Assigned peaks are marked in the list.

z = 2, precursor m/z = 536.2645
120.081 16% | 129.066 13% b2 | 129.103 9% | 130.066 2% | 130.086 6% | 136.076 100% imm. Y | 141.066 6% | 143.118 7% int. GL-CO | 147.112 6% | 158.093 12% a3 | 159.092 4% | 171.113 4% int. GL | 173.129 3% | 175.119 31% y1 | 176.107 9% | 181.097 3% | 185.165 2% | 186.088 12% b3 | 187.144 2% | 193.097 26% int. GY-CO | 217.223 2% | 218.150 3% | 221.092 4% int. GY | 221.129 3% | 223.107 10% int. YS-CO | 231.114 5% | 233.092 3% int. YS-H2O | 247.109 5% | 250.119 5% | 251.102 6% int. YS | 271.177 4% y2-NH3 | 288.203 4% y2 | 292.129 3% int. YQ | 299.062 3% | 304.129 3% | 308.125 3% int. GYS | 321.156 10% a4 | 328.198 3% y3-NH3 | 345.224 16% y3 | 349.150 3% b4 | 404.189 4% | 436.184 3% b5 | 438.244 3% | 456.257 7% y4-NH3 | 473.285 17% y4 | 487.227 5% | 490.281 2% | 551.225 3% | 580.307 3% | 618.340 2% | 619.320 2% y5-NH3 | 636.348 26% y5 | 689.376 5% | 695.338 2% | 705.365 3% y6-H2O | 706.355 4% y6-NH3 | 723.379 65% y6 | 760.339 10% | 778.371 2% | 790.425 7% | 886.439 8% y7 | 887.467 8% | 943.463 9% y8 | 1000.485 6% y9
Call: AGGYSYQGLR - 0.99
Mods: none; Formula: C47H70N14O15; Share of listed intensity explained: 73%; Cleavages seen: 9 of 9; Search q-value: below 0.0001; Neutral mass: 1070.514 Da; Order taken from the database: none

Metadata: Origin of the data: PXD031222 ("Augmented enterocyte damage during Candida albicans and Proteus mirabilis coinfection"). The study covers Candida albicans and Proteus mirabilis HI4320. Recorded for this sample: strain: HI4320; medium: KBM cell culture medium; treatment: none (unconditioned medium); time: 5 h. The digesting enzyme was trypsin. Acquisition was done on Q Exactive HF.